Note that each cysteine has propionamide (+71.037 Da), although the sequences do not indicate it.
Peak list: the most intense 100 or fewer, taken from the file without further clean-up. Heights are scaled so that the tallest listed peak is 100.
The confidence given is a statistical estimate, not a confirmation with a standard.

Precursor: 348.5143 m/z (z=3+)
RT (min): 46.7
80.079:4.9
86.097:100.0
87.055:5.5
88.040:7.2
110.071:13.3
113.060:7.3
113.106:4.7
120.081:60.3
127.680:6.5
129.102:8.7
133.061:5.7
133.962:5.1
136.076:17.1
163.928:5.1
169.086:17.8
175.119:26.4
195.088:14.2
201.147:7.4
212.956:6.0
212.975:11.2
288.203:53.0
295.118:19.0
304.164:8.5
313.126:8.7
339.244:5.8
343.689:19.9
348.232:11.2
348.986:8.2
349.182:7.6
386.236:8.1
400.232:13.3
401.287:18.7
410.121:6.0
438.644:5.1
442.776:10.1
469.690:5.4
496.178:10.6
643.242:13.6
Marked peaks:
86.10	L/I immonium
120.08	F immonium
288.20	y2
175.12	y1
401.29	y3
195.09	b2
643.24	b6
110.07	H immonium
496.18	b5
313.13	b6-H2O^2
201.15	y3^2
88.04	D immonium
Putative peptide: GHEGDFLIR
Certainty: 0.98
Formula: C46H70N14O14
Calculated monoisotopic mass: 1042.5196 Da
Error: +1.4 ppm
Matched intensity: 59%
Bond coverage: 5 of 8
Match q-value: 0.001
Taxon: Bos taurus
Order taken from the database: G1-H2, E3-D5

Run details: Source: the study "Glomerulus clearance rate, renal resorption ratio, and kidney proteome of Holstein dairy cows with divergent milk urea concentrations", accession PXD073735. The biological material was derived from Bos taurus. Conditions of this sample: strain: German Holstein; material: kidney cortex and medulla; medium: total mixed ration, 15% crude protein. Proteolytic enzyme: trypsin. Which instrument? Q Exactive HF.